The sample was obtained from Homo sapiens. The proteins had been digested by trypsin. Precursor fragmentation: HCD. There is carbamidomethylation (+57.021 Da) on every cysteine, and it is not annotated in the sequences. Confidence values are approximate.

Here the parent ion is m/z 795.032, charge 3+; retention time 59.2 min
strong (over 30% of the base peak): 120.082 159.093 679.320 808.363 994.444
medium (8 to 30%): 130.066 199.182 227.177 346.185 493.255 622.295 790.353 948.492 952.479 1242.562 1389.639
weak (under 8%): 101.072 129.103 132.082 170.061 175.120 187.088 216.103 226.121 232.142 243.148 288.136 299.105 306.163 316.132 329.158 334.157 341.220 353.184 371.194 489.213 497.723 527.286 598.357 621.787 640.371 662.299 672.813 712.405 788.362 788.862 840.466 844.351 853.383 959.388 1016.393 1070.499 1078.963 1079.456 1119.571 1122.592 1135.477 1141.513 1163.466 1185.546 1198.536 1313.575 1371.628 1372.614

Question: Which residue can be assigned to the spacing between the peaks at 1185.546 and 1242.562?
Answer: The residue mass of glycine (G) is 57.021, which matches the gap of 57.016.

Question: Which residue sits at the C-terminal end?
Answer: Arginine, symbol R.

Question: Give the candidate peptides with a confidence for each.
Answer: ILNKENQDDDGFWEGEFNGR
Certainty: secure, 99%

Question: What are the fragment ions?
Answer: immonium Q at 101.072; immonium F at 120.082; immonium W at 159.093; y1+ at 175.120; a2+ at 199.182; b2+ at 227.177; y2+ at 232.142; int NK at 243.148; int WE-CO at 288.136; int FW-CO at 306.163; int WE at 316.132; y3-NH3+ at 329.158; int FW at 334.157; b3+ at 341.220; y3+ at 346.185; y8-NH3++ at 489.213; y4+ at 493.255; y8++ at 497.723; b5+ at 598.357; b11++ at 621.787; y5+ at 622.295; y6-NH3+ at 662.299; y6+ at 679.320; b6+ at 712.405; b13++ at 788.362; b13++ iso1 at 788.862; y7-H2O+ at 790.353; y7+ at 808.363; b7+ at 840.466; y8+ at 994.444; y18++ at 1078.963; y18++ iso1 at 1079.456; y9+ at 1141.513; b10+ at 1185.546; y10+ at 1198.536; b11+ at 1242.562; y11+ at 1313.575; b12-H2O+ at 1371.628; b12-NH3+ at 1372.614; b12+ at 1389.639

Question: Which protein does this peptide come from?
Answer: F-BAR and double SH3 domains protein 2 (FCHSD2, O94868), residues 596 to 615.

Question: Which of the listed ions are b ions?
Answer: b2, b3, b5, b6, b7, b10, b11, b12 and b13.

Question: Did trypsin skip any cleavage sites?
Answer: Number missed: 1, directly after K4.